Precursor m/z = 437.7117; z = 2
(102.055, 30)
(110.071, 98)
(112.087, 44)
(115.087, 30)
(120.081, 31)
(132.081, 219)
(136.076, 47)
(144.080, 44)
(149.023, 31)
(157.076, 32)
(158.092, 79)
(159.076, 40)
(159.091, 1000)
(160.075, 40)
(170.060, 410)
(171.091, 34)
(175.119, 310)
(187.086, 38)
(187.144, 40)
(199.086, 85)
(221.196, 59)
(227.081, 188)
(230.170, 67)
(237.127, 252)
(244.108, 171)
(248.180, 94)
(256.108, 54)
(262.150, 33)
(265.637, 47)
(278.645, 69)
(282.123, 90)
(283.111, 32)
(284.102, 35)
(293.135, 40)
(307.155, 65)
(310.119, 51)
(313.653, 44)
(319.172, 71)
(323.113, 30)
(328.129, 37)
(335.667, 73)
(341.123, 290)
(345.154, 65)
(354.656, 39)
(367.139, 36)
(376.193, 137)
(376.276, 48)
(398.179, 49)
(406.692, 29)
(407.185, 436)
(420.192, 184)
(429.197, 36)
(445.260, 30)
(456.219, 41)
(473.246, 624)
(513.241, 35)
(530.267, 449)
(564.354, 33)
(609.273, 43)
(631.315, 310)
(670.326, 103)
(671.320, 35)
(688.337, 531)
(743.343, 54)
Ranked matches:
- WGTGPGGSR	99%
Mods: none | Formula: C37H55N13O12 | Monoisotopic mass: 873.4093 Da | Precursor mass error: -0.5 ppm | Matched intensity: 57% | Protein: Pyridoxal phosphate-dependent aminotransferase family protein (DQK91_13205, A0A6P1ZG08) | Location: 72-80 | Organism: Oceanidesulfovibrio marinus | Observed mass: 873.409 Da
Explained peaks: [(175.119, "y1"), (262.150, "y2"), (319.172, "y3"), (376.193, "y4"), (473.246, "y5"), (237.127, "y5++"), (530.267, "y6"), (265.637, "y6++"), (631.315, "y7"), (688.337, "y8"), (244.108, "b2"), (345.154, "b3"), (158.092, "y1-NH3"), (456.219, "y5-NH3"), (513.241, "y6-NH3"), (307.155, "y7-H2O++"), (670.326, "y8-H2O"), (335.667, "y8-H2O++"), (429.197, "precursor-NH3++"), (159.076, "int. GT"), (112.087, "R-NH3 immonium"), (159.091, "W immonium")]

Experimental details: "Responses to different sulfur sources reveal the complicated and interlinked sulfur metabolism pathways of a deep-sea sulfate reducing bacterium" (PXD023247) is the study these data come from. Sample species: Oceanidesulfovibrio marinus. Sample details: run type: fraction series; strain: CS1; material: cells. Proteolytic enzyme: trypsin. Run on Q Exactive Plus, fragmented with HCD.